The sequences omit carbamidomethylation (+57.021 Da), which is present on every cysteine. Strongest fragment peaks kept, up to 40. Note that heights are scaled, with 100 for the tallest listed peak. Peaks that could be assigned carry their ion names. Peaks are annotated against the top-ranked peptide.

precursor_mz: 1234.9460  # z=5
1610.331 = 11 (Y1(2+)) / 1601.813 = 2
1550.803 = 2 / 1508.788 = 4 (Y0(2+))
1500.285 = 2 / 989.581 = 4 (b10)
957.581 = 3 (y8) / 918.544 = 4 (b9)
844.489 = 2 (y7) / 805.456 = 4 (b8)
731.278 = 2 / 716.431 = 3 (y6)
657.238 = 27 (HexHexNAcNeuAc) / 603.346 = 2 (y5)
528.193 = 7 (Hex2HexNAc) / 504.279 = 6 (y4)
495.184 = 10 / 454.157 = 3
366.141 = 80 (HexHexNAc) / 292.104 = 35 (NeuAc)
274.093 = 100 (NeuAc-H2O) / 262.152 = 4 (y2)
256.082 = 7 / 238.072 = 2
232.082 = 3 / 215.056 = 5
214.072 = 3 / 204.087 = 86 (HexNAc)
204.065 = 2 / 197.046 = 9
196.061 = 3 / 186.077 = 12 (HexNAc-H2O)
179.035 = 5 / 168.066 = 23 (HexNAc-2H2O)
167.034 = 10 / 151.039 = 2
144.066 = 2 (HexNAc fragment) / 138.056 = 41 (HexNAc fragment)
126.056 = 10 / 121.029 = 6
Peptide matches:
1. VVHAVEVALATFNAESN(HexNAc5Hex6NeuAc4)GSYLQLVEISR selected as M+2	0.90
Mods: an N-glycan of composition HexNAc5Hex6NeuAc4 on N17 | Chemical formula: C254H407N45O130 | Share of listed intensity explained: 84% | From protein: Alpha-2-HS-glycoprotein (AHSG, P12763) | Residues: 160-187 | Organism: Bos taurus | Observed mass: 6169.694 Da (M+2 peak)

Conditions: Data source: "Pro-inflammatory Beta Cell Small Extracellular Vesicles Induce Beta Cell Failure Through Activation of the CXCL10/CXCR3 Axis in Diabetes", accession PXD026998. The sample material stems from Mus musculus. The sample: strain: MIN6; material: small extracellular vesicles from beta cells; treatment: pro-inflammatory cytokines. Protease: trypsin. Instrument: Orbitrap Fusion Lumos, HCD.